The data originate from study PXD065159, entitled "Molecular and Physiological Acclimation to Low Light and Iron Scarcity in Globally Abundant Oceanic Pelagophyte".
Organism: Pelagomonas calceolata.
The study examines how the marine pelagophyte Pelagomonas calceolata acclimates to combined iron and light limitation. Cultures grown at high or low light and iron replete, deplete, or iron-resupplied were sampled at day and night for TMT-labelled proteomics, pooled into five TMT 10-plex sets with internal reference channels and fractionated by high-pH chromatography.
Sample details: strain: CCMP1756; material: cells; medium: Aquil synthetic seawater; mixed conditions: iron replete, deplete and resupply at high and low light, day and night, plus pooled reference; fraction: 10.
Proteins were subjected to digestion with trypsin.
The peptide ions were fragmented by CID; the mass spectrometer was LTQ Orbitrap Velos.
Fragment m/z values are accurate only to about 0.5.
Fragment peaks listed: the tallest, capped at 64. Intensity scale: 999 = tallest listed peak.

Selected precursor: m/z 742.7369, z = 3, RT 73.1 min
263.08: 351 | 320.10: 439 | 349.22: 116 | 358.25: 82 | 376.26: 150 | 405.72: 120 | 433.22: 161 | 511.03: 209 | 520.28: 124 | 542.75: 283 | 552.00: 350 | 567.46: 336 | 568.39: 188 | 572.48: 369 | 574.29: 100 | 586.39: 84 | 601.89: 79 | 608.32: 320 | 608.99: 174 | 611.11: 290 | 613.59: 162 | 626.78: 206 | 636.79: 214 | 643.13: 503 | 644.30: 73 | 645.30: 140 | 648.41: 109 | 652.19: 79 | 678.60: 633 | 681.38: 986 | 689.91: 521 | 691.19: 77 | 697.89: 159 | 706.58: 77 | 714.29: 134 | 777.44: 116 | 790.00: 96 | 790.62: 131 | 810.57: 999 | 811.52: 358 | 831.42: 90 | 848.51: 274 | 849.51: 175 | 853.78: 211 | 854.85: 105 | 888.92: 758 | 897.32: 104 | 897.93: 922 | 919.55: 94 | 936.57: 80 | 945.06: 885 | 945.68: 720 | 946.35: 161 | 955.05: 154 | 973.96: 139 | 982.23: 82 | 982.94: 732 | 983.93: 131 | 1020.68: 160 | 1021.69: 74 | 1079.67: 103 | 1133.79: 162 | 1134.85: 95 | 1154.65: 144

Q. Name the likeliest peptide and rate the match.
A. [+229.1629]-QPNQIPIISSAAEQSIGPF (99%)

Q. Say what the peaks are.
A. 810.57 b5, 897.93 b15²⁺, 945.06 b16-H2O²⁺, 982.94 b17²⁺, 689.91 b11²⁺, 320.10 y3, 811.52 b5 13C, 263.08 y2, 611.11 b9²⁺, 848.51 y8, 849.51 y8 13C, 1133.79 b8, 433.22 y4, 1020.68 b7, 520.28 y5, 777.44 y7, 648.41 y6, 790.00 b13²⁺, 1134.85 b8 13C, 919.55 y9, 831.42 y8-NH3, 358.25 b1, 601.89 b9-H2O²⁺, 1021.69 b7 13C

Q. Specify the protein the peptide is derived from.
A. Protein TIC 20 (PCAL00307_LOCUS14843, A0A7S3ZZQ9), residues 310 to 328; it is shared, with other genes numbering 1.